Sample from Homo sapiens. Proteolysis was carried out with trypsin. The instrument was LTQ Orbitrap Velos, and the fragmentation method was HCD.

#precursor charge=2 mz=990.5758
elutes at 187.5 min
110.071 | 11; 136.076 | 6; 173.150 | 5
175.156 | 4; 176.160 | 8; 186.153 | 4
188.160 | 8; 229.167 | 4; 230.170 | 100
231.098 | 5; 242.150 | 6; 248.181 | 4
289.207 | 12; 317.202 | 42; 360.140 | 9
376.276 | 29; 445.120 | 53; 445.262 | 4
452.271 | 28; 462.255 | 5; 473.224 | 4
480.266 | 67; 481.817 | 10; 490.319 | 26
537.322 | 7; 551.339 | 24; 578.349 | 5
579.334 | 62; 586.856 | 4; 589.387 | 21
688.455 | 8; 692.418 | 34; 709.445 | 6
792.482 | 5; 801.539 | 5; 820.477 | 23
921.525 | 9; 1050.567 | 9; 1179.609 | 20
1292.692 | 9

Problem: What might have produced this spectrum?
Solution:
  [+229.1629]-SYVLQTEELVVNK[+229.1629] (very high)

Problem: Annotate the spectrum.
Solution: imm. Y 136.076; tag ion 230.170; TE internal 231.098; LQ internal 242.150; a1 289.207; b1 317.202; TEE internal 360.140; y1 376.276; a2 452.271; b2-H2O 462.255; TEEL internal 473.224; b2 480.266; y2 490.319; a3 551.339; b3 579.334; y3 589.387; y4 688.455; b4 692.418; a5 792.482; y5 801.539; b5 820.477; b6 921.525; b7 1050.567; b8 1179.609; b9 1292.692

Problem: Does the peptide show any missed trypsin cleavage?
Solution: None were missed.

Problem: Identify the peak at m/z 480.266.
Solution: What appears at m/z 480.266 is b2, namely the first 2 residues (SY), charge 1+.

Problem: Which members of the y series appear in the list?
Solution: y1, y2, y3, y4 and y5.

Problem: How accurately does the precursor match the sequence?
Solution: Against the calculated m/z of 990.5745, the error is +1.3 ppm.